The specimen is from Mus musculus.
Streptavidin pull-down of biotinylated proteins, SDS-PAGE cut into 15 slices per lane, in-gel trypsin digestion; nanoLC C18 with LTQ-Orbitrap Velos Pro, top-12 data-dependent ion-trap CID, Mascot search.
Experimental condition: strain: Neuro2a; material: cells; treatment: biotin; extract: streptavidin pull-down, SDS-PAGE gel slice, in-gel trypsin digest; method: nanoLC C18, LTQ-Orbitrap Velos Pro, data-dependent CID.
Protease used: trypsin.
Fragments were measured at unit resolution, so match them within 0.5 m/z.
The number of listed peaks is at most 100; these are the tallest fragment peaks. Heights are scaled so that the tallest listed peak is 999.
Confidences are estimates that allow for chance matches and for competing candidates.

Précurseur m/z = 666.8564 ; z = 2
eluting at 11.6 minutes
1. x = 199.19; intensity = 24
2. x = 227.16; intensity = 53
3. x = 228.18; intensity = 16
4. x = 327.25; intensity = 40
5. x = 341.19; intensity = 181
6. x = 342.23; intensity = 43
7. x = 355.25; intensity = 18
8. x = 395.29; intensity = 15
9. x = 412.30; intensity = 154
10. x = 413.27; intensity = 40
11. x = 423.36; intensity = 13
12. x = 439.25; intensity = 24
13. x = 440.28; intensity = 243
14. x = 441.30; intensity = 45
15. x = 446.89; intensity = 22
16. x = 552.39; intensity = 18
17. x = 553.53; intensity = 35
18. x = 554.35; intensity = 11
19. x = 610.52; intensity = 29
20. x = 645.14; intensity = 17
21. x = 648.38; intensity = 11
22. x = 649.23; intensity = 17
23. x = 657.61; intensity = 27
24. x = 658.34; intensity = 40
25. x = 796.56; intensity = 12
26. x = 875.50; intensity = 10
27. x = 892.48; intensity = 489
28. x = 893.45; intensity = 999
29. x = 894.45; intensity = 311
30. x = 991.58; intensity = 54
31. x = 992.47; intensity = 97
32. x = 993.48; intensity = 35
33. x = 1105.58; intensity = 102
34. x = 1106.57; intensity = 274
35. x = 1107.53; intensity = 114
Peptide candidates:
- ILNVPQ[Deamidated]DLYEK (85%)
- ILN[Deamidated]VPQDLYEK (15%)
Positional isomers that this scan does not fully resolve.
Elemental formula: C61H97N13O20
Calculated monoisotopic mass: 1331.6973 Da
Precursor mass error: +0.7 ppm
Explained intensity: 63%
Backbone bonds with an ion: 6 of 10
Organism: Mus musculus
Fragment assignments for the first candidate: y3+ at 439.25, y4+ at 552.39, y7+ at 893.45, y8+ at 992.47, y9+ at 1106.57, y10++ at 610.52, b2+ at 227.16, b3+ at 341.19, b4+ at 440.28, b6-H2O+ at 648.38, a2+ at 199.19, a4+ at 412.30, b4+ iso1 at 441.30, y8+ iso1 at 993.48, y9+ iso1 at 1107.53